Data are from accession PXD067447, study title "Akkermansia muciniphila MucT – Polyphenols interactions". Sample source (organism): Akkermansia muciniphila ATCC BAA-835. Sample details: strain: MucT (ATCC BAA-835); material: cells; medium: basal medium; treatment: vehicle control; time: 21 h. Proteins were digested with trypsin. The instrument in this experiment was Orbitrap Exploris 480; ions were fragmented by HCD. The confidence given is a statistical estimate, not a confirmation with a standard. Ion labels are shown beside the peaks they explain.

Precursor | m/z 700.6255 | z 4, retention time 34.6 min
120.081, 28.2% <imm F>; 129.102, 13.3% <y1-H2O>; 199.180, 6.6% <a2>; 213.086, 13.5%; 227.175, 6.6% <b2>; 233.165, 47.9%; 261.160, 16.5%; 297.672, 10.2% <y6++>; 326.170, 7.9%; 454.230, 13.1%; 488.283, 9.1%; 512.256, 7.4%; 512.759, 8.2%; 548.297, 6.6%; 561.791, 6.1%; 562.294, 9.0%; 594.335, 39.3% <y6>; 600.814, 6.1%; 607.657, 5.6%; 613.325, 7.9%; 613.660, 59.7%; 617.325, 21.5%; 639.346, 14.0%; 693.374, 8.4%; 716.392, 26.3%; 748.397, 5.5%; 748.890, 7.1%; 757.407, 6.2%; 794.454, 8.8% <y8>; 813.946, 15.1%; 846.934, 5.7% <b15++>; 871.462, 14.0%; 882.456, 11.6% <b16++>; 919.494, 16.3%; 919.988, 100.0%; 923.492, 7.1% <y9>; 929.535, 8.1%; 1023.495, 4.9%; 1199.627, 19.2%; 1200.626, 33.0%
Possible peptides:
  ILVEKYEGKVPCDFAALESLPGVGHK - 0.60
Measured neutral mass: 2798.473 Da
Another precursor seems to contribute: FLPDLQGKPSEAVVEELAR, 3+, precursor 700.04. Ions: b2 261.160, y4 488.283, y5 617.325, y6 716.392, y11 1199.627